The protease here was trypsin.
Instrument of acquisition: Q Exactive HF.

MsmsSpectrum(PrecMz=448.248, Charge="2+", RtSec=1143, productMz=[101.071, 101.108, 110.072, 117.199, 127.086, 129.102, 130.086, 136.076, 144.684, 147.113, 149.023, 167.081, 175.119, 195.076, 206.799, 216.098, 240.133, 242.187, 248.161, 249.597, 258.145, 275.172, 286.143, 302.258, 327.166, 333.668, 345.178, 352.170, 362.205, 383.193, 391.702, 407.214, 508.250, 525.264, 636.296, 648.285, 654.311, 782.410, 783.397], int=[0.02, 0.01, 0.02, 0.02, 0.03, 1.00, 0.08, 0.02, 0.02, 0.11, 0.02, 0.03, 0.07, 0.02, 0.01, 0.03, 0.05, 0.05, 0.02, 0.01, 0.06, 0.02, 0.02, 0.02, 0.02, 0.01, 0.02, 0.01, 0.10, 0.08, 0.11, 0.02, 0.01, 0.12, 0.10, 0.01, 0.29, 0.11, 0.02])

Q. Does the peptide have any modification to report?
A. Modifications to report: none.

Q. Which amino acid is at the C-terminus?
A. The residue is lysine (K).

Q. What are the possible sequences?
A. LKEYSQK
Probability correct: 99%

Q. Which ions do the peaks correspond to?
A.
101.071	imm. Q
101.108	imm. K
129.102	y1-H2O
130.086	y1-NH3
136.076	imm. Y
147.113	y1
216.098	int. SQ
242.187	b2
258.145	y2-NH3
275.172	y2
345.178	y3-NH3
362.205	y3
383.193	y6-NH3 2+
391.702	y6 2+
508.250	y4-NH3
525.264	y4
636.296	y5-H2O
654.311	y5
782.410	y6

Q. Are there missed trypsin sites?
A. Yes: after K2 (1 in all).

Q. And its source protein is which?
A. E3 ubiquitin-protein ligase UBR4 (UBR4, Q5T4S7), residues 3486 to 3492.

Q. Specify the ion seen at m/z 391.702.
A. The peak at m/z 391.702 comes from y6 2+, that is, the last 6 residues (KEYSQK), charge 2+.